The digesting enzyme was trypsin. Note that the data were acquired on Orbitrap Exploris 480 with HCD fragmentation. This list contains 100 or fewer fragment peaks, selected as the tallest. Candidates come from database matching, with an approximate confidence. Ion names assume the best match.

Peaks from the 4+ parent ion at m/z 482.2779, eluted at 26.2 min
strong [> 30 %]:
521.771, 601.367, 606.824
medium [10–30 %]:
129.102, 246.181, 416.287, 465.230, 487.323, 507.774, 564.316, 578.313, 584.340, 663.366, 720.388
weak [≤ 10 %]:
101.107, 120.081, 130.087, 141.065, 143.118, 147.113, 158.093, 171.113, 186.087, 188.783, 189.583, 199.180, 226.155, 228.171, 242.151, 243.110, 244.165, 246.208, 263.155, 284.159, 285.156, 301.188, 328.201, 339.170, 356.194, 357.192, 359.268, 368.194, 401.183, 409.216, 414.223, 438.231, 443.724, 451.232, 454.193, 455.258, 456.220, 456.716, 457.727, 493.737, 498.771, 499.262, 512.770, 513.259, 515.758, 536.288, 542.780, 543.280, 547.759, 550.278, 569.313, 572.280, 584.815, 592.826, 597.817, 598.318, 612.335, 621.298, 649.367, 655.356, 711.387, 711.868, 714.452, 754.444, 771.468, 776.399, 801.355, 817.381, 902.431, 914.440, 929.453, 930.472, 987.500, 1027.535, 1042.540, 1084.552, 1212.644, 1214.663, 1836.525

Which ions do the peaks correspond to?
147.11 → y1
246.18 → y2
359.27 → y3
416.29 → y4
487.32 → y5
244.17 → y5++
601.37 → y6
301.19 → y6++
714.45 → y7
771.47 → y8
226.16 → b2
929.45 → b8
465.23 → b8++
1042.54 → b9
521.77 → b9++
578.31 → b10++
1212.64 → b11
606.82 → b11++
663.37 → b12++
720.39 → b13++
129.10 → y1-H2O
130.09 → y1-NH3
228.17 → y2-H2O
584.34 → y6-NH3
754.44 → y8-NH3
456.22 → b8-H2O++
456.72 → b8-NH3++
512.77 → b9-H2O++
513.26 → b9-NH3++
569.31 → b10-H2O++
597.82 → b11-H2O++
711.39 → b13-H2O++
711.87 → b13-NH3++
101.11 → a1
143.12 → internal-IG-CO
158.09 → internal-NA-CO
171.11 → internal-IG
186.09 → internal-NA
242.15 → internal-AGI
243.11 → internal-NAG
285.16 → internal-GIN
356.19 → internal-GINA
598.32 → b11-H2O++ isotope

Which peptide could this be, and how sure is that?
KPGMTREELIGINAGIVK, 99%

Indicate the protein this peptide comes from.
Malate dehydrogenase (mdh, F0RGC3, Cellulophaga lytica), residues 83 to 100.

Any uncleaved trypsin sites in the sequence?
1 (after R6).

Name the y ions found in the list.
y1, y2, y3, y4, y5, y6, y7 and y8.